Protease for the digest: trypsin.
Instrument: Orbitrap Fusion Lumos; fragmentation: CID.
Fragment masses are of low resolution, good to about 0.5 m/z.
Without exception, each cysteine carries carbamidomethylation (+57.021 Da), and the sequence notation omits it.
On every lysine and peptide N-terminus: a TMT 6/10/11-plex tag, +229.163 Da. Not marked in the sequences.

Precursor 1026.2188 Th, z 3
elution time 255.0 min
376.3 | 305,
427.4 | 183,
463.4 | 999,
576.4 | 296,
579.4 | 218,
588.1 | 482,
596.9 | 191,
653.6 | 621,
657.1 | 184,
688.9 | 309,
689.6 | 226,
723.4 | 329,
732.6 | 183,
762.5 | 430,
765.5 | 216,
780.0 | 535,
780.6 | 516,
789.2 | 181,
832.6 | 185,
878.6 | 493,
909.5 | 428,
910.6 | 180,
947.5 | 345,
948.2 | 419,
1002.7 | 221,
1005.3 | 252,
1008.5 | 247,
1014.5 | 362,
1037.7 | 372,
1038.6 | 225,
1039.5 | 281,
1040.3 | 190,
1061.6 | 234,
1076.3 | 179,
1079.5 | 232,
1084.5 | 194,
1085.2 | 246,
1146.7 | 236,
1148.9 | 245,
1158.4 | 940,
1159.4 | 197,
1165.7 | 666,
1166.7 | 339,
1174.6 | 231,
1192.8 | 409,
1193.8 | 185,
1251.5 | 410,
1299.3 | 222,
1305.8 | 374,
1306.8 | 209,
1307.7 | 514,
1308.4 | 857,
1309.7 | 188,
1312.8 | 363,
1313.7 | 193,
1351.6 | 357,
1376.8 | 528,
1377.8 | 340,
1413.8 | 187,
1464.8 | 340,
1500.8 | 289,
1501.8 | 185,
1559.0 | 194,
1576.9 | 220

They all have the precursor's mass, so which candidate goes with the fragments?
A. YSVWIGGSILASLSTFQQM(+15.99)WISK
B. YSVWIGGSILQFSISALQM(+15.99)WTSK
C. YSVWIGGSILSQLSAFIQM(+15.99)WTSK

Choose A, YSVWIGGSILASLSTFQQM(+15.99)WISK.

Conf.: 99%
Peak annotations:
376.3 → y1
463.4 → y2
576.4 → y3
579.4 → b3
596.9 → b9++
657.1 → y8++
688.9 → b11++
723.4 → b12-H2O++
732.6 → b12++
762.5 → y4
765.5 → b4
780.0 → b13-H2O++
789.2 → b13++
832.6 → b14++
878.6 → b5
909.5 → y5
910.6 → y5 iso1
947.5 → b16-H2O++
1037.7 → y6
1038.6 → y6 iso1
1061.6 → b8-H2O
1079.5 → b8
1084.5 → b18++
1158.4 → b19++
1165.7 → y7
1166.7 → y7 iso1
1192.8 → b9
1193.8 → b9 iso1
1251.5 → b20++
1299.3 → y21++
1305.8 → b10
1306.8 → b10 iso1
1307.7 → b21++
1312.8 → y8
1313.7 → y8 iso1
1351.6 → b22++
1376.8 → b11
1377.8 → b11 iso1
1413.8 → y9
1500.8 → y10
1501.8 → y10 iso1
1559.0 → b13-H2O
1576.9 → b13